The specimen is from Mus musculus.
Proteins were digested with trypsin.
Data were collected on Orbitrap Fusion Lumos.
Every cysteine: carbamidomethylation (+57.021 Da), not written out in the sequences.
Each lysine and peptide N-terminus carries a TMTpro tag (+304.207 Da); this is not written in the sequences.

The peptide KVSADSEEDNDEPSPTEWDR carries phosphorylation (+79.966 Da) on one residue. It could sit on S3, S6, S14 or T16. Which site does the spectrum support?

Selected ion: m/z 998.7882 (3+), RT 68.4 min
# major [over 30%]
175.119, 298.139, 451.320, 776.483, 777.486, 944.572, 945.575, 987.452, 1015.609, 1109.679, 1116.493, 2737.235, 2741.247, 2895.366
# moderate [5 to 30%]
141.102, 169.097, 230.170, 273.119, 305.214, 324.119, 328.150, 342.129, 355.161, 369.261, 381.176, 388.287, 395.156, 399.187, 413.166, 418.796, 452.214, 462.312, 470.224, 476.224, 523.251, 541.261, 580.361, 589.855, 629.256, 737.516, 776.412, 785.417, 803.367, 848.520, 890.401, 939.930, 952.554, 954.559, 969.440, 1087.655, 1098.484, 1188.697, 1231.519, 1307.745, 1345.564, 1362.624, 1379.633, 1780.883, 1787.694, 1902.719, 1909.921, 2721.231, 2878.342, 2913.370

Putting the modification on S6 matches b3++ at 462.312 and b5 at 1109.679; putting it on S3 does not. Checked against y8 at 987.452, y9 at 1116.493 and y11 at 1345.564: S6 fits, no fit for S14. Modification at S6 explains y8 at 987.452, y9 at 1116.493 and y11 at 1345.564; modification at T16 does not. The site is S6, and the peptide is written KVSADS(+79.97)EEDNDEPSPTEWDR.

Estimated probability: 99%
Identified fragments: 987.45 is y8, 1116.49 is y9, 175.12 is y1, 1109.68 is b5, 1345.56 is y11, 1098.48 is y9-H2O, 803.37 is y6, 1780.88 is b11-H3PO4, 324.12 is int(DEP-H2O), 476.22 is y3, 305.21 is cleaved tag, 1909.92 is b12-H3PO4, 1787.69 is y15-H3PO4, 589.86 is b6-H3PO4++, 369.26 is b1++, 890.40 is y7, 342.13 is int(DEP), 969.44 is y8-H2O, 776.41 is b9-H3PO4++, 418.80 is b2++, 1307.75 is b7-H3PO4, 1231.52 is y10, 939.93 is b11++, 737.52 is b1, 328.15 is int(PTE), 273.12 is y2-NH3, 1902.72 is y16-H3PO4, 629.26 is int(PTEWD), 462.31 is b3++